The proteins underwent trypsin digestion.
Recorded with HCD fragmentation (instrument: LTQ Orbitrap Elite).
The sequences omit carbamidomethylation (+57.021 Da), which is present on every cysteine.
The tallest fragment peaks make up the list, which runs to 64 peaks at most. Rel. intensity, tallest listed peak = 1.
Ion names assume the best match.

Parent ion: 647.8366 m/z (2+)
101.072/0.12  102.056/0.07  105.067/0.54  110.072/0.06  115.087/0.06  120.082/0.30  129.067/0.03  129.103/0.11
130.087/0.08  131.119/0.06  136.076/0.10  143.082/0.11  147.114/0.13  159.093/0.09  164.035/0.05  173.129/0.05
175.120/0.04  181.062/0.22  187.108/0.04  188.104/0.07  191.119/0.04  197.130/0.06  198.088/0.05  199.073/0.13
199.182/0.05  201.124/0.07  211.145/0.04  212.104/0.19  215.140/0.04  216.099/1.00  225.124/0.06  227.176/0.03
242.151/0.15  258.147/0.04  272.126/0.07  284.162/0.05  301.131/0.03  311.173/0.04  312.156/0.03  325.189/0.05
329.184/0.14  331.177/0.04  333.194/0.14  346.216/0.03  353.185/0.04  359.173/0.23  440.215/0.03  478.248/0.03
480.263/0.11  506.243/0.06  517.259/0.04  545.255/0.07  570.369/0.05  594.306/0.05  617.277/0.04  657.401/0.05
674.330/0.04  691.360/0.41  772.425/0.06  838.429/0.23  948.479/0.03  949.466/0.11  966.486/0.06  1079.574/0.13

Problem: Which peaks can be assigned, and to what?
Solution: 147.114 -> y1, 333.194 -> y2, 480.263 -> y3, 594.306 -> y4, 691.360 -> y5, 838.429 -> y6, 966.486 -> y7, 1079.574 -> y8, 216.099 -> b2, 329.184 -> b3, 129.103 -> y1-H2O, 130.087 -> y1-NH3, 674.330 -> y5-NH3, 949.466 -> y7-NH3, 198.088 -> b2-H2O, 199.073 -> b2-NH3, 311.173 -> b3-H2O, 312.156 -> b3-NH3, 440.215 -> b4-NH3, 188.104 -> a2, 212.104 -> int PN, 242.151 -> int QL, 359.173 -> int FPN, 506.243 -> int FPNF, 545.255 -> int PNFW, 101.072 -> imm Q, 120.082 -> imm F, 159.093 -> imm W

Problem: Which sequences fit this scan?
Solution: SQLQFPNFWK
Estimated confidence: firm, 99%

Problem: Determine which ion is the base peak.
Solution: m/z 216.099, ion b2, the first 2 residues (SQ), charge 1+.